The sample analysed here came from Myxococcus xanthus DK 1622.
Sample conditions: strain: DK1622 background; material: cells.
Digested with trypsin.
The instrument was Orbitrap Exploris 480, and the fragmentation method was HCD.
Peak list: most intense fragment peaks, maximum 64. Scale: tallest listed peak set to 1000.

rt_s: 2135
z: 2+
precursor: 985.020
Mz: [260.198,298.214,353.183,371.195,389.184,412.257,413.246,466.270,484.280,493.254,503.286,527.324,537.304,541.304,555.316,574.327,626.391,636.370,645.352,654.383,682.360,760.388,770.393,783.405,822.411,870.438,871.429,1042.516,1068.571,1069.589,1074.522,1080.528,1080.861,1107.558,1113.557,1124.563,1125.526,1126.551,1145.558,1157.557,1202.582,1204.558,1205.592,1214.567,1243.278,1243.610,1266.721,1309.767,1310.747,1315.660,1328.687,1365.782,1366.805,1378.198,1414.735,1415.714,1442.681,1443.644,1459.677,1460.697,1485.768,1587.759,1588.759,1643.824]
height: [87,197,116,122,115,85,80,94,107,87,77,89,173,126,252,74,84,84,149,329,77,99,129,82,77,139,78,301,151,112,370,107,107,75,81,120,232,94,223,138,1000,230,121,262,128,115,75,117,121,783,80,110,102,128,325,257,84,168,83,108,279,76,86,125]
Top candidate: ELAGLAVIGAGFSTGSTVYR
Posterior probability: 99%
Close rivals: none found
Modifications: none | Formula: C88H141N23O28 | Monoisotopic mass: 1968.0316 Da | Intensity explained: 45% | Cleavages seen: 10 of 19 | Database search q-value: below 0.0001 | Protein match: Alkaline phosphatase (MXAN_1389, Q1DCH7) | Residues: 642-661 | Neutral mass: 1968.025 Da | Order not fixed by the main ion series: E1-G4, G11-F12, G15-R20
Peak assignments: 1202.582 = y(12); 1315.660 = y(13); 1074.522 = y(10); 654.383 = b(7); 1414.735 = y(14); 1485.768 = y(15); 555.316 = b(6); 1145.558 = y(11); 537.304 = b(6)-H2O; 870.438 = y(8); 371.195 = b(4); 353.183 = b(4)-H2O; 484.280 = b(5); 466.270 = b(5)-H2O; 636.370 = b(7)-H2O; 626.391 = a(7); 783.405 = y(7); 682.360 = y(6)